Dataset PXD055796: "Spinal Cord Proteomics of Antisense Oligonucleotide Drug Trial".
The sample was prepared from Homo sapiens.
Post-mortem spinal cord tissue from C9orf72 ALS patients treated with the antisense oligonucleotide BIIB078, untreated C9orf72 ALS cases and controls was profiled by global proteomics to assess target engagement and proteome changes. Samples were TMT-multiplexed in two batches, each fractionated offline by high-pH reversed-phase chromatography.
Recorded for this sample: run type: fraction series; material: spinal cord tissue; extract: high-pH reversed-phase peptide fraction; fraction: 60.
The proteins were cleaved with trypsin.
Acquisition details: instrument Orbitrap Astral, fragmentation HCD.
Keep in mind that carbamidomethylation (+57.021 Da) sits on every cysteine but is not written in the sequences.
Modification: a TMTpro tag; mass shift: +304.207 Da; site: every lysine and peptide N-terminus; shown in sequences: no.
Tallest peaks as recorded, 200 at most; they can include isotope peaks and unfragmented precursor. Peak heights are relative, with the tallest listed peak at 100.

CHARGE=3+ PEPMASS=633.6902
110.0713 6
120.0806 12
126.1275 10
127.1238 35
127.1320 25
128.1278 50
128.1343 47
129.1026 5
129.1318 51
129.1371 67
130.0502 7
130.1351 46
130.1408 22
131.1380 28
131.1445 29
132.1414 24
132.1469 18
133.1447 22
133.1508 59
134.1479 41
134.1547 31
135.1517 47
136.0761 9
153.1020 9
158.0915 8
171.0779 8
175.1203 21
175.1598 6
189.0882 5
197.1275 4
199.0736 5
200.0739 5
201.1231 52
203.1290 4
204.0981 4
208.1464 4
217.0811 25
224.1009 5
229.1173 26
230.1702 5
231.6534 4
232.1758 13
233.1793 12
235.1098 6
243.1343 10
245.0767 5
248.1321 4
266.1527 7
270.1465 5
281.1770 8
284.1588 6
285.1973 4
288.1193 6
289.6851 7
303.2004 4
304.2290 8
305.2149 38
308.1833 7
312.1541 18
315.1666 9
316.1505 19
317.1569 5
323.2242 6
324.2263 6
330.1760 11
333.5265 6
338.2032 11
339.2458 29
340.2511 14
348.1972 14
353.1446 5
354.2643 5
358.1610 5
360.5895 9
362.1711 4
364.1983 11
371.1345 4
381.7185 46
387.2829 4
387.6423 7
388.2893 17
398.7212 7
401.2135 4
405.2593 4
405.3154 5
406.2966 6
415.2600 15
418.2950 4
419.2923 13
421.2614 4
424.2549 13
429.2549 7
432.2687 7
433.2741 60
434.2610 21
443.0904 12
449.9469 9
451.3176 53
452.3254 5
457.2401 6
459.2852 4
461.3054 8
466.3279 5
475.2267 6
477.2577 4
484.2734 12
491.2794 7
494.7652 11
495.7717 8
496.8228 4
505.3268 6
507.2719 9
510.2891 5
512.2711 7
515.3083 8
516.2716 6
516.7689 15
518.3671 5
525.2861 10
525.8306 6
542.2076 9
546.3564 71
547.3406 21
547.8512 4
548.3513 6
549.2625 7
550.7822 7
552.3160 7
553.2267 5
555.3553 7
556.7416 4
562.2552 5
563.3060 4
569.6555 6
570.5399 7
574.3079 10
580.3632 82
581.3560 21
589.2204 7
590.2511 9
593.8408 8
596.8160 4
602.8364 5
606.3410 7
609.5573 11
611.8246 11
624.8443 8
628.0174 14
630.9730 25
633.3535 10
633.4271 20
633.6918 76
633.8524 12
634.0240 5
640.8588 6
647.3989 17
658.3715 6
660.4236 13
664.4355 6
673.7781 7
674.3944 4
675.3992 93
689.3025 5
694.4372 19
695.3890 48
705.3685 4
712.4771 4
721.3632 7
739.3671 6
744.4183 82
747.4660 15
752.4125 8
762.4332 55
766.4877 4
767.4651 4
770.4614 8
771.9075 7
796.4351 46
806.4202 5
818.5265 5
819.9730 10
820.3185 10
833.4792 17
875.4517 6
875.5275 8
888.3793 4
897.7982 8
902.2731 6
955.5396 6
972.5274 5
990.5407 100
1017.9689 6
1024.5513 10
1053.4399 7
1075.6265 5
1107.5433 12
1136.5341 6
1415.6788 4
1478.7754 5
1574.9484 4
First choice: QLESLDLTDEK (0.99)
PTMs: only the fixed ones; Monoisotopic mass: 1898.0494 Da; Precursor error: -0.3 ppm; Share of listed intensity explained: 57%; Source protein: Protein FAM118B (FAM118B, Q9BPY3); Location: 178-188; Observed mass: 1898.049 Da
Identified fragments: tag reporter (126.1275); tag reporter (127.1238); tag reporter (127.1320); tag reporter (128.1278); tag reporter (128.1343); tag reporter (129.1318); tag reporter (129.1371); tag reporter (130.1351); tag reporter (130.1408); tag reporter (131.1380); tag reporter (131.1445); tag reporter (132.1414); tag reporter (132.1469); tag reporter (133.1447); tag reporter (133.1508); tag reporter (134.1479); tag reporter (134.1547); tag reporter (135.1517); int ES-CO (189.0882); int SL (201.1231); int ES (217.0811); int LD (229.1173); int LE (243.1343); int DE (245.0767); intact tag (305.2149); int SLD (316.1505); int SLD 13C (317.1569); y3(2+) (348.1972); y4(2+) (398.7212); b1 (433.2741); y1 (451.3176); y1 13C (452.3254); a2 (518.3671); b2 (546.3564); y2 (580.3632); precursor-NH3(3+) (628.0174); precursor(3+) (633.6918); precursor(3+) 13C (634.0240); a3 (647.3989); b3-NH3 (658.3715); b3 (675.3992); y3 (695.3890); b4-H2O (744.4183); b4 (762.4332); y4 (796.4351); b6-H2O (972.5274); b6 (990.5407); y6 (1024.5513)